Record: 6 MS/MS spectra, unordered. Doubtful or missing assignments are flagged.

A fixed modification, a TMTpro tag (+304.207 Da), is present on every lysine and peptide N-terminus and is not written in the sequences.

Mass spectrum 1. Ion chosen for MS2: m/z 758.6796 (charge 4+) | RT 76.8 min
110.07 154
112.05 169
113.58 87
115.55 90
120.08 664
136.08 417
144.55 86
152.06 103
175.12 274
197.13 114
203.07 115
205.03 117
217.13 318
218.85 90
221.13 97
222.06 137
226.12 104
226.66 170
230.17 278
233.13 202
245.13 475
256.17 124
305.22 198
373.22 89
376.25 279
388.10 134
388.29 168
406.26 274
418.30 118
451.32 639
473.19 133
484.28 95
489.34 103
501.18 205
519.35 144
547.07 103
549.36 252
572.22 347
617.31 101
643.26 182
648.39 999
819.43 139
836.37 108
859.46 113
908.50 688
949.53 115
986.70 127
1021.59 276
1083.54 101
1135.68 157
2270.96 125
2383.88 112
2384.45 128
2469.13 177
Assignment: TLEPYILPFMFYN[Deamidated]DVKK
Confidence: 0.85
Runners-up: another sequence or form, probability 0.15
Molecular formula: C127[13C]21H226N22[15N]6O36S; Backbone bonds with an ion: 8 of 16; Stretches of unproven order: P4-Y5, P8-N13, D14-K16
Fragment annotation: imm F at 120.08, imm Y at 136.08, whole tag at 305.22, b1 at 406.26, y1 at 451.32, b2 at 519.35, y4²⁺ at 549.36, b3 at 648.39, b5 at 908.50, y10²⁺ at 949.53, b6 at 1021.59

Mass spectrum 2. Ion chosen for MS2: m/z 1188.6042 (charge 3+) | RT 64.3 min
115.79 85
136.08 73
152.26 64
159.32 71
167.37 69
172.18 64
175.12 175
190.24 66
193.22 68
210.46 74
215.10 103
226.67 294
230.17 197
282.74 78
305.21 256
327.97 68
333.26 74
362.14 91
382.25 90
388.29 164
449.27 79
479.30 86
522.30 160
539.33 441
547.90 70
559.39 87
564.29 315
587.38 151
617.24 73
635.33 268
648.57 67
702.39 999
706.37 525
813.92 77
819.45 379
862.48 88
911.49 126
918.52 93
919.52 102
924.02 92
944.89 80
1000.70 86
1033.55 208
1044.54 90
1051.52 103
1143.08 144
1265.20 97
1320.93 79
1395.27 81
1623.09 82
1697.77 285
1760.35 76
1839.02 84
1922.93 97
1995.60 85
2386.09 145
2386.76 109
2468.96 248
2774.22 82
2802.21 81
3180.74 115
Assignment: SGDAAIVDM[Oxidation]VPGKPMCVESFSDYPPLGR isolated at M+1
Confidence: 0.85
Runners-up: another sequence or form, probability 0.15
Molecular formula: C144[13C]14H250N34[15N]4O48S3; Backbone bonds with an ion: 12 of 27; Stretches of unproven order: S1-G2, M9-K13, P14-S19, F20-D22, P24-G27
Fragment annotation: imm Y at 136.08, y1 at 175.12, internal-VD at 215.10, whole tag at 305.21, internal-VDM[Oxidation] at 362.14, b2 at 449.27, y5-NH3 at 522.30, y5 at 539.33, b3 at 564.29, internal-PGK at 587.38, b4 at 635.33, y6 at 702.39, b5 at 706.37, b6 at 819.45, b7 at 918.52, b7+i at 919.52, b8 at 1033.55, y9 at 1051.52, y15 at 1697.77

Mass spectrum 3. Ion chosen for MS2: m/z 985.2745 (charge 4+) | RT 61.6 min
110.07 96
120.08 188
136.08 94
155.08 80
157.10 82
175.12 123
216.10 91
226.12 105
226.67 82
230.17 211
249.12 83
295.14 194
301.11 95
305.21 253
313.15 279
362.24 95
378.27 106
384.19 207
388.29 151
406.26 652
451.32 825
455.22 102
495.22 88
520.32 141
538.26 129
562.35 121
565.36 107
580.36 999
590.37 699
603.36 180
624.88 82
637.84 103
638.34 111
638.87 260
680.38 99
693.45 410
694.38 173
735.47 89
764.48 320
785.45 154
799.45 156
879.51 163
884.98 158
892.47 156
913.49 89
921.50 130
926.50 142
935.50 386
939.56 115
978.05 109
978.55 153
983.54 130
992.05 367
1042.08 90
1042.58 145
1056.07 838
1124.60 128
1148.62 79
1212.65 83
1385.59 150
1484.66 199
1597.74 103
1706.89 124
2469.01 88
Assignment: TPSSSQPERLPIGNTIQPSQAATFMNDAIEK isolated at M+1
Confidence: 0.90
Runners-up: TPSSSQPERLPIGNTIQPSQ[Deamidated]AATFMNDAIEK, probability 0.10
Molecular formula: C158[13C]14H280N42[15N]4O56S; Backbone bonds with an ion: 15 of 30; Stretches of unproven order: P2-Q6, P7-R9, P11-I12, G13-N14, P18-F24, M25-N26
Fragment annotation for the first candidate: imm F at 120.08, internal-SQ at 216.10, internal-QP at 226.12, internal-TF at 249.12, internal-SQP-H2O at 295.14, internal-NDA at 301.11, whole tag at 305.21, internal-SQP at 313.15, a1 at 378.27, internal-PSQA at 384.19, b1 at 406.26, y1 at 451.32, internal-PSQAA at 455.22, a3 at 562.35, y2 at 580.36, b9²⁺ at 637.84, b9²⁺+i at 638.34, y3 at 693.45, b10²⁺ at 694.38, y4 at 764.48, b12²⁺ at 799.45, y5 at 879.51, b14²⁺ at 884.98, b6 at 892.47, b15-H2O²⁺ at 926.50, b15²⁺ at 935.50, b16²⁺ at 992.05, b17²⁺ at 1056.07, y7 at 1124.60

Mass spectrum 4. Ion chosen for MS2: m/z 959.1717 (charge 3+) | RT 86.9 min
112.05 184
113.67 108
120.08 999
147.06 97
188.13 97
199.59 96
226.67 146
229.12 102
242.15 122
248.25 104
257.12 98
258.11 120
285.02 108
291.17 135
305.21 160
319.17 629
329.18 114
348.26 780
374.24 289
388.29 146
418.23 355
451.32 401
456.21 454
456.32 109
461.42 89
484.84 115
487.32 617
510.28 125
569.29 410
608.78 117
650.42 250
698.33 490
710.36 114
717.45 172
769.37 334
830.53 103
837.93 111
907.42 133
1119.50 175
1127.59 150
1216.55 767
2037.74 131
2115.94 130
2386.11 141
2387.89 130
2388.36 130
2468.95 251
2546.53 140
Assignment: C[Trioxidation]IEALDELASLQVTMQQAQK
Confidence: 0.40
Runners-up: another sequence or form, probability 0.60
Fragment annotation: whole tag at 305.21, internal-SLQ at 329.18, y1 at 451.32, b1 at 456.21, b2 at 569.29, y3 at 650.42, b3 at 698.33, b4 at 769.37

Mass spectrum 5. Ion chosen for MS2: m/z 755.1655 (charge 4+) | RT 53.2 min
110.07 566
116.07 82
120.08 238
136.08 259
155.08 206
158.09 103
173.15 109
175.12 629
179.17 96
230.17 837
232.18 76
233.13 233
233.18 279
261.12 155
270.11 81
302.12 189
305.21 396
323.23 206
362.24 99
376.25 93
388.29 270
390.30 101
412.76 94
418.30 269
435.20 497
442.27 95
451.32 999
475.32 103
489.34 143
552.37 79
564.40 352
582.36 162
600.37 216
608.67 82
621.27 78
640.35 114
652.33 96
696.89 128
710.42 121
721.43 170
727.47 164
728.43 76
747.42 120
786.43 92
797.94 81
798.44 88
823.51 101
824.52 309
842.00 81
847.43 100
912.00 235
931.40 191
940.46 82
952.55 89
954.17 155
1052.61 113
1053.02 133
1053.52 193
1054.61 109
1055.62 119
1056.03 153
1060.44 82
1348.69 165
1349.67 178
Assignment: GLGTSTAKEAKEYFADMER isolated at M+1
Confidence: 0.90
Molecular formula: C114[13C]21H217N27[15N]6O41S; Backbone bonds with an ion: 7 of 18; Stretches of unproven order: G3-K11, Y13-F14, A15-D16, M17-E18
Fragment annotation: imm F at 120.08, imm Y at 136.08, y1-NH3 at 158.09, y1 at 175.12, whole tag at 305.21, b1 at 362.24, y3 at 435.20, b2 at 475.32, y5 at 621.27, y7 at 931.40, y8 at 1060.44

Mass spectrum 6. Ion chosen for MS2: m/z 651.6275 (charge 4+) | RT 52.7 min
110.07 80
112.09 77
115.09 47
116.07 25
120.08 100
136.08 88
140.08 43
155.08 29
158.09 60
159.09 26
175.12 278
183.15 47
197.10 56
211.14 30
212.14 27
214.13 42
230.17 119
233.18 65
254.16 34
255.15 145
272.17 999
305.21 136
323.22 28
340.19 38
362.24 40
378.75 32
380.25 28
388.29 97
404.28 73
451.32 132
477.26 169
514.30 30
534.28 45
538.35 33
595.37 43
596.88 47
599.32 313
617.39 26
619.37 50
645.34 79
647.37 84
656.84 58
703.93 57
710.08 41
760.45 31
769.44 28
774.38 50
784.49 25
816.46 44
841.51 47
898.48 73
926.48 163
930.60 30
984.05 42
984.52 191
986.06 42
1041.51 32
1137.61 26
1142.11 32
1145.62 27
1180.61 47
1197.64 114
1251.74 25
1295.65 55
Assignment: GN[Deamidated]GLIKVNGRPLEMIEPR isolated at M+1
Confidence: 0.90
Molecular formula: C102[13C]14H198N28[15N]4O32S; Backbone bonds with an ion: 13 of 17; Stretches of unproven order: V7-N8, G9-R10, P11-L12, I15-E16
Fragment annotation: imm R-NH3 at 112.09, y1-NH3 at 158.09, y1 at 175.12, internal-PL-CO at 183.15, internal-PL at 211.14, internal-GR at 214.13, y2-H2O at 254.16, y2-NH3 at 255.15, y2 at 272.17, whole tag at 305.21, internal-PLE at 340.19, b1 at 362.24, b2 at 477.26, y4 at 514.30, b3 at 534.28, b6²⁺ at 596.88, y10²⁺ at 599.32, a4 at 619.37, y5 at 645.34, b4 at 647.37, b5 at 760.45, y6 at 774.38, y8 at 984.52, y10-NH3 at 1180.61, y10 at 1197.64

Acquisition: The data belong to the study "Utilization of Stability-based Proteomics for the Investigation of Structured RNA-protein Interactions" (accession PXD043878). The specimen is from Homo sapiens. Recorded for this sample: strain: LNCaP; material: nuclear lysate. The peptides come from proteins digested with trypsin. Instrument = Orbitrap Exploris 480; fragmentation = HCD.